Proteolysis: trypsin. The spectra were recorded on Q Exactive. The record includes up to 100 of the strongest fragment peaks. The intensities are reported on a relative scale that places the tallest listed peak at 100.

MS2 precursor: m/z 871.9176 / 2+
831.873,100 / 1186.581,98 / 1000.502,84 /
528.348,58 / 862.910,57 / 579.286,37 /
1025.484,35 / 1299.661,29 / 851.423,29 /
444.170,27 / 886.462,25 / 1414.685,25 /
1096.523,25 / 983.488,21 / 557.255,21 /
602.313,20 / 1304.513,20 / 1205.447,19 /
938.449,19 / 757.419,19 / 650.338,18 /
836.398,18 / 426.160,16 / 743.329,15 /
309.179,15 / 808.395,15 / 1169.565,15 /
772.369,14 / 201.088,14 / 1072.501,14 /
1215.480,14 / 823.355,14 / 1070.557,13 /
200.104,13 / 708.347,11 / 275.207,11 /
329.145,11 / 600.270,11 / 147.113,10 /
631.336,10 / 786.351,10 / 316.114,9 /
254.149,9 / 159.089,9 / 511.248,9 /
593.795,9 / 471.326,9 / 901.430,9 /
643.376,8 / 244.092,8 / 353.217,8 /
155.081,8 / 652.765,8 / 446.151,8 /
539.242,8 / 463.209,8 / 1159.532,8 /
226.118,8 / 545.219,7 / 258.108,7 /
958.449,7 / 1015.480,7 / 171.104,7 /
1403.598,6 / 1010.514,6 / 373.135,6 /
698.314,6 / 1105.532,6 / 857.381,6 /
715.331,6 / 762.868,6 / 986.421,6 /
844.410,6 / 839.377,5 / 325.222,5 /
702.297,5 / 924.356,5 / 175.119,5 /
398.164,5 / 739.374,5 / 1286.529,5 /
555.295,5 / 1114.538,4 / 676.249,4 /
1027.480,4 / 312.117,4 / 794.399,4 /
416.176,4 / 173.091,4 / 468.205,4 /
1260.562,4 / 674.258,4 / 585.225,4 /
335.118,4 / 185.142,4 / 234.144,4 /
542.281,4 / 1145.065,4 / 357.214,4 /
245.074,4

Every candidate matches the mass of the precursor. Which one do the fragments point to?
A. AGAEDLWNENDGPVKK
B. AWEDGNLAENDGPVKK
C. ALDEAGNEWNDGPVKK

A
b and y ions matched: 23 for A, 12 for B and 12 for C.

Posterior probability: 99%
Fragment matches: 147.113 [y1]; 275.207 [y2]; 471.326 [y4]; 528.348 [y5]; 643.376 [y6]; 757.419 [y7]; 886.462 [y8]; 1000.502 [y9]; 1186.581 [y10]; 593.795 [y10 2+]; 1299.661 [y11]; 650.338 [y11 2+]; 1414.685 [y12]; 772.369 [y13 2+]; 836.398 [y15 2+]; 200.104 [b3]; 329.145 [b4]; 444.170 [b5]; 557.255 [b6]; 743.329 [b7]; 857.381 [b8]; 986.421 [b9]; 1215.480 [b11]; 983.488 [y9-NH3]; 1169.565 [y10-NH3]; 426.160 [b5-H2O]; 539.242 [b6-H2O]; 839.377 [b8-H2O]; 416.176 [a5]; 862.910 [precursor-H2O 2+]; 155.081 [internal-GP]; 173.091 [internal-AE-CO]; 201.088 [internal-AE]; 244.092 [internal-NE]; 245.074 [internal-ED]; 254.149 [internal-GPV]; 258.108 [internal-GAE]; 316.114 [internal-AED]; 325.222 [internal-PVK]; 373.135 [internal-GAED]; 159.089 [imm W]